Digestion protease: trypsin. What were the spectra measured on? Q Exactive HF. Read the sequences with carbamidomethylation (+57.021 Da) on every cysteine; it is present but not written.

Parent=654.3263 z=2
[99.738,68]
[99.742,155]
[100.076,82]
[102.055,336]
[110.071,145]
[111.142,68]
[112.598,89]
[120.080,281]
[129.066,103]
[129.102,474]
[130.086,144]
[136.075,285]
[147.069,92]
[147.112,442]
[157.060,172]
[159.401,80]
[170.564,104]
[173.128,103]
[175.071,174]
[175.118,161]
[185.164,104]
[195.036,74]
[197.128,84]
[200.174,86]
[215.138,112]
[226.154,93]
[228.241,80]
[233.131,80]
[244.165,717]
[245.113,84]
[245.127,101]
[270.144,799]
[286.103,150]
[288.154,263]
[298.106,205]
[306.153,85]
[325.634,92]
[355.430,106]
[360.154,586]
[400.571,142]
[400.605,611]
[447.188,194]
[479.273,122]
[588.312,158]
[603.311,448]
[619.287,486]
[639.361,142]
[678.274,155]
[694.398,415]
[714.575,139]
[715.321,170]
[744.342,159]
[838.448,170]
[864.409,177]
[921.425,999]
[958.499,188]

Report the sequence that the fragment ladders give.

Neutral mass 1306.638 Da (precursor m/z 654.3263, 2+).

y series | from C-terminus | start H2O + H+ (19.018):
y1 147.112: +128.094 = K
y2 244.165: +97.053 = P
y(n) 603.311: +359.146 = a gap (residues unknown)
y(n) 864.409: +261.098 = tentatively C(+57.02) + T, or F + N, or M(+15.99) + N, order unknown
y(n) 921.425: +57.016 = G
MH+ - last y ion: 386.22 = a gap (residues unknown)

b series (read from the N-terminus; start 1.007, a proton):
b2 175.071: +174.064 = a mass that would fit S + S
b3 288.154: +113.083 = L/I

b 288.154 plus y 921.425 differs from the neutral mass plus two protons by 99.07 = V

The steps fix {174.064}LVG{261.098}{359.146}PK, where a mass stands for residues that they leave open. Leu and Ile weigh the same, so both are written L.

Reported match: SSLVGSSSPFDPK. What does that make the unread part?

SS weighs 174.064, for the gap of 174.064.
SSS weighs 261.096, for the gap of 261.098.
PFD weighs 359.148, for the gap of 359.146.
Whole peptide: calculated 1306.640 Da, measured 1306.638.

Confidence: very strong
Assigned peaks: 147.11: y1 | 244.17: y2 | 603.31: y5 | 864.41: y8 | 921.43: y9 | 175.07: b2 | 288.15: b3 | 129.10: y1-H2O | 130.09: y1-NH3 | 226.15: y2-H2O | 157.06: b2-H2O | 270.14: b3-H2O | 360.15: internal PFD | 447.19: internal SPFD | 120.08: immonium F